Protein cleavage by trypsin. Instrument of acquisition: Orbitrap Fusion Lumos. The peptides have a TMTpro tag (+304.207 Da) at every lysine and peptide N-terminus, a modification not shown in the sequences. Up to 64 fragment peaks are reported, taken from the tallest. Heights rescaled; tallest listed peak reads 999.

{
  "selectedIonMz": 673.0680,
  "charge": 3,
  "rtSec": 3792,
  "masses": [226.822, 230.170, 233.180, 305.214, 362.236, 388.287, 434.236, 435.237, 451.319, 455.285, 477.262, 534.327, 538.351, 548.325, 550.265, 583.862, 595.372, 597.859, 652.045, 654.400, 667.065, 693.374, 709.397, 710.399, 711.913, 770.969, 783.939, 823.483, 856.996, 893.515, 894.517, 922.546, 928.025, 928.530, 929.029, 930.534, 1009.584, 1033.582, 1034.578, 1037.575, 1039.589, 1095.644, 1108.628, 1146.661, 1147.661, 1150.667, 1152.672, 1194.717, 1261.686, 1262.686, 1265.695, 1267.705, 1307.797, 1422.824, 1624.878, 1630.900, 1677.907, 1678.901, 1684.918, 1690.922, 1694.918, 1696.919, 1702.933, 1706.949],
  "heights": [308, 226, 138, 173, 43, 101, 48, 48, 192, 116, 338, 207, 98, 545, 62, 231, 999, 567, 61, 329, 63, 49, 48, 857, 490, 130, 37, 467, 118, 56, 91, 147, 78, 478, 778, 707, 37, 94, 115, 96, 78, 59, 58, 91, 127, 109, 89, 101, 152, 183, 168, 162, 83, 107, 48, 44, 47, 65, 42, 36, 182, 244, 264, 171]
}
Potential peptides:
* GDKWVLN(+0.98)GSK | 0.99
Modifications: deamidation on N7 | Elemental formula: C73[13C]21H152N16[15N]6O25 | Monoisotopic mass: 2016.1826 Da | Error: -0.2 ppm | Cleavages seen: 9 of 9 | Order not shown by the fragments: none
Fragment ions: whole tag at 305.214, b1 at 362.236, y1 at 451.319, b3^2 at 455.285, b2 at 477.262, y2 at 538.351, b4^2 at 548.325, y3 at 595.372, b5^2 at 597.859, b6^2 at 654.400, parent-18^3 at 667.065, y4-17 at 693.374, y4 at 710.399, b7^2 at 711.913, y8^2 at 770.969, b9^2 at 783.939, y5 at 823.483, y6 at 922.546, b4 at 1095.644, y7 at 1108.628, b5 at 1194.717, b6 at 1307.797, b7 at 1422.824